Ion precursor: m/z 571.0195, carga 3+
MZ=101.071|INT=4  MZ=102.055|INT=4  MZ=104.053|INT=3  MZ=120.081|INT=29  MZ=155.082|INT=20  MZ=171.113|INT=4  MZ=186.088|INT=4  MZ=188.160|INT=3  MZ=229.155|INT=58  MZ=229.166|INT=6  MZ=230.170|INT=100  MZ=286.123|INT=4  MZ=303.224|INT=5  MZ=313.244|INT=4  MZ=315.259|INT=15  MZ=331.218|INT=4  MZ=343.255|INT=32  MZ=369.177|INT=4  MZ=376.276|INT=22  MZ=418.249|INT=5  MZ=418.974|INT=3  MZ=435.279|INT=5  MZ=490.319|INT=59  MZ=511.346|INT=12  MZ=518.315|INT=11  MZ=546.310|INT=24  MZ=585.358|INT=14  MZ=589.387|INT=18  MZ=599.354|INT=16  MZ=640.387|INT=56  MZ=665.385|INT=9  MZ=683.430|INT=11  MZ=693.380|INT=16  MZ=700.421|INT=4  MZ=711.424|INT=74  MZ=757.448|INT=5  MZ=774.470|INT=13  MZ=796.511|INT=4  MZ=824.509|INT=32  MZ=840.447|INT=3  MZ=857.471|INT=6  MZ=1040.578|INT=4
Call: (tmt)-LPAEALLGQVNK(tmt)
How sure: very high, 99%
Mods: a TMT 6/10/11-plex tag on the N-terminus and a TMT 6/10/11-plex tag on K12; Formula: C72[13C]8H137N17[15N]2O21; Backbone bonds with an ion: 9 of 11; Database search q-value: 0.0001; Precursor neutral mass: 1710.037 Da; Residues whose order the peaks leave open: P2-A3, G8-Q9
Ion assignments:
376.28	y1 +K(tmt)
490.32	y2 +N
589.39	y3 +V
774.47	y5 +GQ
343.26	b1 +(tmt)-L
511.35	b3 +PA
640.39	b4 +E
711.42	b5 +A
824.51	b6 +L
700.42	y4-NH3
757.45	y5-NH3
315.26	a1
683.43	a5
796.51	a6
171.11	int LG
186.09	int GQ
369.18	int PAEA
101.07	Q immonium
102.06	E immonium
230.17	tag ion

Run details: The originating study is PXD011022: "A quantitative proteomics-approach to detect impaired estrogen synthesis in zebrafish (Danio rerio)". In terms of species, the sample is from Danio rerio. Sample conditions: material: liver; time: 21 days exposure. Proteins were digested with trypsin. Data acquired on Q Exactive.